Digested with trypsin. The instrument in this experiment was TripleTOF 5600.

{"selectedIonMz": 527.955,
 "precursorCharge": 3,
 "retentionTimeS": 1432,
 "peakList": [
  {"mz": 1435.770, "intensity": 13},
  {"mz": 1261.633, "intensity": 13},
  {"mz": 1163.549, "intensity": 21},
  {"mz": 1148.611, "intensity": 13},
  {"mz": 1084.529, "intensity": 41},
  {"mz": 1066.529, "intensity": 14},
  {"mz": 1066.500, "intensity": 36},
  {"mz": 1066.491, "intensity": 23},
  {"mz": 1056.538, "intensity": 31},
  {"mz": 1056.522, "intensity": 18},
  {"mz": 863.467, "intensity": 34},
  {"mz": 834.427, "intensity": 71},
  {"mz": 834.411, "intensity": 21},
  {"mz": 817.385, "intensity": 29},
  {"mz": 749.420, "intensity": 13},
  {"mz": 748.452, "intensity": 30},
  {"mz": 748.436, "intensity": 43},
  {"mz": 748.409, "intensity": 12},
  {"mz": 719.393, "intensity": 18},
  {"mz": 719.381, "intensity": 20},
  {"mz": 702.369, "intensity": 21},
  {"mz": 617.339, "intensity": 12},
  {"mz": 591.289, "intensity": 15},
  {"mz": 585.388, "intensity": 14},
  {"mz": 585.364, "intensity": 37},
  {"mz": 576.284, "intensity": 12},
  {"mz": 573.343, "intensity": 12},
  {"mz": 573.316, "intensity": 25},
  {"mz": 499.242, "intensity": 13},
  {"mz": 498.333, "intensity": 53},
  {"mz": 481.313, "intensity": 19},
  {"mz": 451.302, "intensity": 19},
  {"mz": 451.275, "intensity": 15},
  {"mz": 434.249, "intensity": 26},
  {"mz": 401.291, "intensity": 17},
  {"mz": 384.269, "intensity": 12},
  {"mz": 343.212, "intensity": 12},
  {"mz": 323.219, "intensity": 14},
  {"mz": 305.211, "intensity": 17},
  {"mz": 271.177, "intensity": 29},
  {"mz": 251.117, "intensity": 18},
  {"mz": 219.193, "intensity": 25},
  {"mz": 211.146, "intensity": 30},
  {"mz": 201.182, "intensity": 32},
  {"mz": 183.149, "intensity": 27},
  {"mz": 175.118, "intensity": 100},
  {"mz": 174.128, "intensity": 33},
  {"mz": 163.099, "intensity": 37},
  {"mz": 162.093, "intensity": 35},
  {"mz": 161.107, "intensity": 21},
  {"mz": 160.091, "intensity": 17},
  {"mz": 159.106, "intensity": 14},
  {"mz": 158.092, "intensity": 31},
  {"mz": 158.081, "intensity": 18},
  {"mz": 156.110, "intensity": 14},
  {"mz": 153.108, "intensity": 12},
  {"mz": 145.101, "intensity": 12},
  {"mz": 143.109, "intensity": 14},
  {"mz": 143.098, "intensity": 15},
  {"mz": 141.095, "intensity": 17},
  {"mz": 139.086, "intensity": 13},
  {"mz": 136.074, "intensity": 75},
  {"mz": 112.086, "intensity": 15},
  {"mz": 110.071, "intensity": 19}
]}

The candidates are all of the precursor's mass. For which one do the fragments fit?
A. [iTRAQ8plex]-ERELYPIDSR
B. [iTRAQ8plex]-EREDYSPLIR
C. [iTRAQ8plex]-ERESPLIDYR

The answer is [iTRAQ8plex]-EREDYSPLIR, option B. Count the b and y ions that match: 5 for A, 13 for B and 5 for C.

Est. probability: 99%
Assignments: y1 (175.118) | imm(Y) (136.074) | b4 (834.427) | y4 (498.333) | y6 (748.436) | b6 (1084.529) | y5 (585.364) | b6-H2O (1066.500) | y7 (863.467) | y1-NH3 (158.092) | b4-NH3 (817.385) | y2-NH3 (271.177) | b1 (434.249) | b7-H2O (1163.549) | b3-NH3 (702.369) | y4-NH3 (481.313) | b3 (719.393) | a6 (1056.522) | whole tag (305.211) | y3 (401.291) | b7^2 (591.289) | imm(R-NH3) (112.086) | b5^2 (499.242) | y9 (1148.611)